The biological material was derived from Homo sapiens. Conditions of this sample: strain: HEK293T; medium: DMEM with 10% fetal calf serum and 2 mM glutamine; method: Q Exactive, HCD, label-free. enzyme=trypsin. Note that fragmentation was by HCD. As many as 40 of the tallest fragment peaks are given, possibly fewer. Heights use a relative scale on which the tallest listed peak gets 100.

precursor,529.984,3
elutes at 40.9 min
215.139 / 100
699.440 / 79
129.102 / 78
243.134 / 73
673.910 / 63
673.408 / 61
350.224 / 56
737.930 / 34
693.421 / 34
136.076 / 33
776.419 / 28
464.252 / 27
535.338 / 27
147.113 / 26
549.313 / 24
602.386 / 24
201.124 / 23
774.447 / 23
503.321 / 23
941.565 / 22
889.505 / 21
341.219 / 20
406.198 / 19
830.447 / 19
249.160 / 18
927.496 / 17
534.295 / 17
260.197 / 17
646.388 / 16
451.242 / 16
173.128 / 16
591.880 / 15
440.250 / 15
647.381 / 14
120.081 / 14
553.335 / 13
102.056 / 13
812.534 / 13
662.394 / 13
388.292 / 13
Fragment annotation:
* 147.11 = y1
* 260.20 = y2
* 388.29 = y3
* 503.32 = y4
* 602.39 = y5
* 699.44 = y6
* 350.22 = y6^2
* 941.57 = y8
* 535.34 = y9^2
* 591.88 = y10^2
* 673.41 = y11^2
* 737.93 = y12^2
* 243.13 = b2
* 406.20 = b3
* 647.38 = b5
* 776.42 = b6
* 889.51 = b7
* 129.10 = y1-H2O
* 341.22 = y6-H2O^2
* 215.14 = a2
* 440.25 = int(PVDK)
* 534.30 = int(EYLK)
* 553.34 = int(PVDKL)
* 102.06 = imm. E
* 136.08 = imm. Y
* 673.91 = y11^2 iso1
What it could be:
1. LEYLKELPVDKLK - confident
Mods: none | Elemental formula: C75H126N16O21 | Bond coverage: 12 of 12 | From protein: rRNA methyltransferase 3, mitochondrial (MRM3, Q9HC36) | Order not shown by the fragments: none